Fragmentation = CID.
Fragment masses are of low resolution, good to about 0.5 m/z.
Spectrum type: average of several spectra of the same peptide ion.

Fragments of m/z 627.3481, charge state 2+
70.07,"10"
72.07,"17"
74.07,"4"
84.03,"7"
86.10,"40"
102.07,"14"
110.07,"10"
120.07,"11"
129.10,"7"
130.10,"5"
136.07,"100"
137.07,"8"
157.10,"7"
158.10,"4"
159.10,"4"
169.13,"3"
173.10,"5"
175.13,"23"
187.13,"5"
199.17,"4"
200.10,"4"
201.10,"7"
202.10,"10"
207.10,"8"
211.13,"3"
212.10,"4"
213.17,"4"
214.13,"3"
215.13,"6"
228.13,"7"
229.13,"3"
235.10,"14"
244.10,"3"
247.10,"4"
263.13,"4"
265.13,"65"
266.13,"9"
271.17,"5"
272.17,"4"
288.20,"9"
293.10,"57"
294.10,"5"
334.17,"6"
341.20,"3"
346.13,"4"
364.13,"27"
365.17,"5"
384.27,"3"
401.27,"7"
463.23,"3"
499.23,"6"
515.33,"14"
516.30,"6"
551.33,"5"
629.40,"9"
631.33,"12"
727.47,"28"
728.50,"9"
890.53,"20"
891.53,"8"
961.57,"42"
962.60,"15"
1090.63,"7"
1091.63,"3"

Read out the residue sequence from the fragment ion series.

The precursor at m/z 627.3481, charge 2+, has a neutral mass of 1252.682 Da.

From a start of water plus a proton (19.018), the y ions read from the C-terminal end:
y1 175.13: +156.11 = R
y2 288.20: +113.07 = L/I
y3 401.27: +113.07 = L/I
y4 515.33: +114.06 = N
y6 727.47: +212.14 = a mass that would fit D + P, or L/I + V
y7 890.53: +163.06 = Y
y8 961.57: +71.04 = A
y9 1090.63: +129.06 = E
How far from the last y ion to MH+? 163.06 = Y

b ions, from the N-terminus, starting at a proton (1.007):
b2 293.10: +292.09 = a mass that would fit E + Y
b3 364.13: +71.03 = A

Putting the steps together: YEAY{212.14}NLLR. This is not a full sequence. L = Leu or Ile.

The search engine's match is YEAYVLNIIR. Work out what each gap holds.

The gap of 212.14 is VL, calculated 212.152.
The whole peptide comes to 1252.682 Da, against 1252.682 measured.

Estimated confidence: 99%
Assigned peaks:
175.13 y1
288.20 y2
401.27 y3
515.33 y4
727.47 y6
890.53 y7
961.57 y8
1090.63 y9
293.10 b2
364.13 b3
157.10 y1-H2O
271.17 y2-NH3
384.27 y3-NH3
346.13 b3-H2O
265.13 a2
499.23 a4
72.07 imm(V)
86.10 imm(L/I)
365.17 b3 13C
516.30 y4 13C
728.50 y6 13C
891.53 y7 13C
962.60 y8 13C
1091.63 y9 13C